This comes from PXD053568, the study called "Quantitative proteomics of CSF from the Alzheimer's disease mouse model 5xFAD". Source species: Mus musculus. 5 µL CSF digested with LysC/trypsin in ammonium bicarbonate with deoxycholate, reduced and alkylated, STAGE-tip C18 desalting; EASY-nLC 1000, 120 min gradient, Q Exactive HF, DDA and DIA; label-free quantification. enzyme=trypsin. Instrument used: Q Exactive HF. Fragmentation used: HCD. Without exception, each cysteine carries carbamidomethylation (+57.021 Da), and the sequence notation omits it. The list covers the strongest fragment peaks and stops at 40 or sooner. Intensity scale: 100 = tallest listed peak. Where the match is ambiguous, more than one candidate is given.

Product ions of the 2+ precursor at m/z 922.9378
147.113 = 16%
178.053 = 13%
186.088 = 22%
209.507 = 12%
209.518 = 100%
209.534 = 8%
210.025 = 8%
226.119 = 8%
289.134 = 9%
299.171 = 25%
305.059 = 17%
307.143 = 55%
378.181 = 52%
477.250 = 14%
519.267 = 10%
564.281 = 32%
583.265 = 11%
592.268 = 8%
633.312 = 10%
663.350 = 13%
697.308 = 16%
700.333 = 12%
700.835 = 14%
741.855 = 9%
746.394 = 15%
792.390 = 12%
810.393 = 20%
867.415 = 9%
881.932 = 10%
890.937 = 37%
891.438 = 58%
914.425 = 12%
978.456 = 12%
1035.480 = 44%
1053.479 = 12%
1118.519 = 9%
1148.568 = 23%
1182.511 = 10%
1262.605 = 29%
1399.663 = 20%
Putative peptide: ANLM(+15.99)HNLGGEEVSVACK - very high, 99%
Modifications: oxidation on M4; Calculated mass: 1843.8557 Da; Error: +2.9 ppm; Matched intensity: 77%; Bond coverage: 14 of 16; Organism: Mus musculus; Residues whose order the peaks leave open: A1-N2, G9-E10
Peak identities: [(147.11, "y1"), (186.09, "b2"), (289.13, "y2-18"), (299.17, "b3"), (307.14, "y2"), (378.18, "y3"), (477.25, "y4"), (519.27, "b5-64"), (564.28, "y5"), (583.27, "b5"), (633.31, "b6-64"), (663.35, "y6"), (697.31, "b6"), (700.33, "y13^2+"), (700.84, "y13^2+ isotope"), (746.39, "b7-64"), (792.39, "y7"), (810.39, "b7"), (867.42, "b8"), (890.94, "prec-64^2+"), (891.44, "prec-64^2+ isotope"), (914.43, "prec-17^2+"), (978.46, "y9"), (1035.48, "y10"), (1053.48, "b10"), (1118.52, "b11-64"), (1148.57, "y11"), (1182.51, "b11"), (1262.61, "y12"), (1399.66, "y13")]